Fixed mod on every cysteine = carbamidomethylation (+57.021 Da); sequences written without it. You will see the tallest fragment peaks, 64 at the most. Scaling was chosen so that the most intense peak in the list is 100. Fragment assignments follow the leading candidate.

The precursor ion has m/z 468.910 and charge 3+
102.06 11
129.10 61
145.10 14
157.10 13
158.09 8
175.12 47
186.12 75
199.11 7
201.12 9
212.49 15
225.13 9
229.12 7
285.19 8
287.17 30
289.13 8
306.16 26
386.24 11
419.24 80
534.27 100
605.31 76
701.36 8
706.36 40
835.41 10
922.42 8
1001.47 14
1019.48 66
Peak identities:
102.06: immonium E
129.10: a2
157.10: b2
158.09: y1-NH3
175.12: y1
186.12: int. GK
199.11: int. TP
201.12: int. DL-CO
229.12: int. DL
285.19: b3
287.17: int. GKT
289.13: y2-NH3
306.16: y2
386.24: b4
419.24: y3
534.27: y4
605.31: y5
706.36: y6
922.42: y8
1001.47: y9-H2O
1019.48: y9
Interpretation: VGKTPSETADLMR - very strong
Modified residues: none
Molecular formula: C58H101N17O21S
Matched intensity: 93%
Bonds covered: 10 of 12
Observed mass: 1403.708 Da
Order not fixed by the main ion series: V1-G2, S6-E7

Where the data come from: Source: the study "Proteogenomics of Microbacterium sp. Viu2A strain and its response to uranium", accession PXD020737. This one is from Microbacterium sp. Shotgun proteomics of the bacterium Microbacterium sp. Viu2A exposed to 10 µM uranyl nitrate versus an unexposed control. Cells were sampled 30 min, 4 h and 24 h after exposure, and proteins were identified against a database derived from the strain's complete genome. Recorded for this sample: strain: Viu2A. The enzyme used for digestion was trypsin. Note that the instrument was Q Exactive HF.